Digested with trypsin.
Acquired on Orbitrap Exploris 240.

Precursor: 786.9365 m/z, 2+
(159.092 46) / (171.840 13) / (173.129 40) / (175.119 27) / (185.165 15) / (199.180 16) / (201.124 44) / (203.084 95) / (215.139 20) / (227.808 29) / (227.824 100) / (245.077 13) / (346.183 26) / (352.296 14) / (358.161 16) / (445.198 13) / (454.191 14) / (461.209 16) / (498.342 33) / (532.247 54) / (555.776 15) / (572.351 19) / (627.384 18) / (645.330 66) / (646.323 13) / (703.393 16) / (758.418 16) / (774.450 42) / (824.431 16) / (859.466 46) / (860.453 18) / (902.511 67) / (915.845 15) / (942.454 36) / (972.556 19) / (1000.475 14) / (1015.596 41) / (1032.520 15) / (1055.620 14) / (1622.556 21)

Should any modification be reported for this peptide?
None to report.

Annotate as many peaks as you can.
y(1)+ +R at 175.119; y(4)+ +PLL at 498.342; y(5)+ +E at 627.384; y(6)+ +F at 774.450; y(7)+ +Q at 902.511; y(8)+ +L at 1015.596; b(2)+ +SL at 201.124; b(4)+ +ED at 445.198; a(2)+ at 173.129; internal LED at 358.161

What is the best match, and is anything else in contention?
SLEDLLQFEPLLR, 99%
Probable second peptide in the scan: VLGNEQTEAVSNFLTLLADNGR [z=3] - y(3)+ at 346.183; y(4)+ at 461.209; y(5)+ at 532.247; y(6)+ at 645.330; y(7)+ at 758.418; y(8)+ at 859.466; b(9)+ at 942.454; y(9)+ at 972.556